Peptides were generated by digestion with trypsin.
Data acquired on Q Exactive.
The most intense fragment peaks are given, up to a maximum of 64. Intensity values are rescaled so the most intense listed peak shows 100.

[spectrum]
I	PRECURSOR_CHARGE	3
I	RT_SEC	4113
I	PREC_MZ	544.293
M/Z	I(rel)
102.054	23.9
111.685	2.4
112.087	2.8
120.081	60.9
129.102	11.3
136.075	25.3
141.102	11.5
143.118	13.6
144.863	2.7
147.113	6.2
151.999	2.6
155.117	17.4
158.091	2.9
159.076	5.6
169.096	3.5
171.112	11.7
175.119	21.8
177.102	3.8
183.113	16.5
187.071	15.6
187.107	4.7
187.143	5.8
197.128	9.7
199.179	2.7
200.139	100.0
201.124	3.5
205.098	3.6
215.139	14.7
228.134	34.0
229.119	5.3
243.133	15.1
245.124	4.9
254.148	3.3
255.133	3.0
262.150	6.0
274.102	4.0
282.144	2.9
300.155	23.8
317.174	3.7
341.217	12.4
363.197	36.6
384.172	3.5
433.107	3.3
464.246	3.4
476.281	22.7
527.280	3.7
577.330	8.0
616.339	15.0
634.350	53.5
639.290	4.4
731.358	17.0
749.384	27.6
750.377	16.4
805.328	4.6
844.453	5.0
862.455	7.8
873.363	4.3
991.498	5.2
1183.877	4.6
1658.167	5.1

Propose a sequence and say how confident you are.
NIIGELELDGTLTSR, probability 99%

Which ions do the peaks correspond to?
Imm-E 102.054, Imm-R-NH3 112.087, int. IG-CO 143.118, y1-NH3 158.091, int. GT 159.076, int. IG 171.112, y1 175.119, int. GE 187.071, int. TL-CO 187.143, int. TL-H2O 197.128, a2 200.139, int. LD-CO 201.124, int. TL 215.139, b2 228.134, int. LD 229.119, int. EL 243.133, y2-NH3 245.124, y2 262.150, int. DGT 274.102, int. IGE-H2O 282.144, int. IGE 300.155, b3 341.217, y3 363.197, y4 476.281, b5 527.280, y5 577.330, y6-H2O 616.339, y6 634.350, y7-H2O 731.358, y8-H2O 844.453, y8 862.455, y9 991.498